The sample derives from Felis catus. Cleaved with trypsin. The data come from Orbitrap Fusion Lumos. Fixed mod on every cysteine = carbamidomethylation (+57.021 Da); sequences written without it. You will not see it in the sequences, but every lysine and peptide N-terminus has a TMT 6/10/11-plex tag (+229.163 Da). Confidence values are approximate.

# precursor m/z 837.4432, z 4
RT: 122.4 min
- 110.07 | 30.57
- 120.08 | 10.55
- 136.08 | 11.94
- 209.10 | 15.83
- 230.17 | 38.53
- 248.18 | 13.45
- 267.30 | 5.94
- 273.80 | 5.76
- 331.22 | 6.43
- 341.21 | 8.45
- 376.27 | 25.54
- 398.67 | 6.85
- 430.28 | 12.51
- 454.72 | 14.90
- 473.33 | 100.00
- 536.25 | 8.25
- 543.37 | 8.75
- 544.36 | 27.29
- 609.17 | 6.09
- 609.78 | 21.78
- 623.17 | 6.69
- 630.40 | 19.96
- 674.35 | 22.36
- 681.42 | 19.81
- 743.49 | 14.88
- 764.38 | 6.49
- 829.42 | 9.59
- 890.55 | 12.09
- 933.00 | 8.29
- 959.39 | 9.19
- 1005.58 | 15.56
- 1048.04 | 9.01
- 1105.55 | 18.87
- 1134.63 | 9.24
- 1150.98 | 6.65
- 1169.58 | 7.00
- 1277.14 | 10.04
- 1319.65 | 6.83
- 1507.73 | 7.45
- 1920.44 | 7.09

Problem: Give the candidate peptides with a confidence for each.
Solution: TVLSLFDEEEDKTEDQNTIHAPK, very high

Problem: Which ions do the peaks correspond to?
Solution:
- imm H, 110.07
- imm F, 120.08
- HA internal, 209.10
- tag ion, 230.17
- b1, 331.22
- y4^2, 341.21
- y1, 376.27
- b2, 430.28
- y2, 473.33
- b3, 543.37
- y3, 544.36
- b4, 630.40
- y4, 681.42
- b5, 743.49
- b6, 890.55
- b12^2, 933.00
- b7, 1005.58
- b14^2, 1048.04
- b15^2, 1105.55
- b8, 1134.63
- b16^2, 1169.58
- b18^2, 1277.14
- b11, 1507.73

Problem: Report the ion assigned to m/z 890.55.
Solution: What appears at m/z 890.55 is b6, namely the first 6 residues (TVLSLF), charge 1+.

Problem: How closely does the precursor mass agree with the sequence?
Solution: m/z (calc) = 837.4460; error = -3.3 ppm.

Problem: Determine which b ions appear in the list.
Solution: b1, b2, b3, b4, b5, b6, b7, b8, b11, b12, b14, b15, b16 and b18.